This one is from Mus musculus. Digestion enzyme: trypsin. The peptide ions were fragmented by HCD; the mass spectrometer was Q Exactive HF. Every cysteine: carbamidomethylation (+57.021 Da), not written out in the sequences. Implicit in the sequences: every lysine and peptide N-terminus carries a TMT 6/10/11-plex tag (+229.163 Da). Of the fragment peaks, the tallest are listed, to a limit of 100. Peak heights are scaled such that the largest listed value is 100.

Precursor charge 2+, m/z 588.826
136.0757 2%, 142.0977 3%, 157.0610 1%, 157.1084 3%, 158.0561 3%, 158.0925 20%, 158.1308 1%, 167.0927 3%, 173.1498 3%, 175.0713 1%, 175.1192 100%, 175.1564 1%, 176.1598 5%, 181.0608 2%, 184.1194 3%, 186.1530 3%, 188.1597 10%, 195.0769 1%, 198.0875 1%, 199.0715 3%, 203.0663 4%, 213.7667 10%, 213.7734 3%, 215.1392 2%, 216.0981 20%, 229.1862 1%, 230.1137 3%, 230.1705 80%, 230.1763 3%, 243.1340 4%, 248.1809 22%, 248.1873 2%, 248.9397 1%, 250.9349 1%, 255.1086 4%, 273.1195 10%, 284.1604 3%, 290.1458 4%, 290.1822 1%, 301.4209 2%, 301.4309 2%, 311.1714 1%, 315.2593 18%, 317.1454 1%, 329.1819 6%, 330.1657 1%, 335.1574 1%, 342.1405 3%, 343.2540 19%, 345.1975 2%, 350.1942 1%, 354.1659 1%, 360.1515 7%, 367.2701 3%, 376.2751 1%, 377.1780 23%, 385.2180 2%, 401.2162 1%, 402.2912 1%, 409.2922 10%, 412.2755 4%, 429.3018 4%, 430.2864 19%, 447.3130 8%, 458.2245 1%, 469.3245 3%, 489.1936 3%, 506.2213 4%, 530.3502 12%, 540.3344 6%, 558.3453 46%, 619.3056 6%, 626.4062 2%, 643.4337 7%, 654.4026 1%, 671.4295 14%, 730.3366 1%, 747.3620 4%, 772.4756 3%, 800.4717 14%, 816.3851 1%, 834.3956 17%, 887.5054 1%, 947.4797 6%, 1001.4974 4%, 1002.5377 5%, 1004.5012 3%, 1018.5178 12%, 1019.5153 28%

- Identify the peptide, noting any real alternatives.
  {"LSQIESDR": "near certain, 99%"}

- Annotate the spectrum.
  {"175.12": "y1+", "230.17": "whole tag", "558.35": "b3+", "377.18": "y3+", "158.09": "y1-NH3+", "216.10": "SQ internal", "343.25": "b1+", "430.29": "b2+", "315.26": "a1+", "834.40": "y7+", "671.43": "b4+", "800.47": "b5+", "530.35": "a3+", "273.12": "y2-NH3+", "360.15": "y3-NH3+", "643.43": "a4+", "329.18": "SQI internal", "540.33": "b3-H2O+", "619.31": "y5+", "1002.54": "b7+", "290.15": "y2+", "506.22": "y4+", "203.07": "SD internal", "747.36": "y6+", "243.13": "IE internal", "412.28": "b2-H2O+", "489.19": "y4-NH3+", "772.48": "a5+", "157.11": "y1-H2O+", "215.14": "IE-CO internal", "198.09": "SQ-H2O internal", "654.40": "b4-NH3+", "402.29": "a2+", "730.34": "y6-NH3+", "816.39": "y7-H2O+", "330.17": "IES internal", "887.51": "b6+", "458.22": "SQIE internal", "311.17": "SQI-H2O internal", "175.07": "SD-CO internal"}

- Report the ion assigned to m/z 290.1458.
  m/z 290.1458, ion y2+, the last 2 residues (DR), charge 1+.

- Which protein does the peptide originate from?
  Hexokinase HKDC1 (Hkdc1, Q91W97), residues 784 to 791; number of other genes with the same peptide: 1.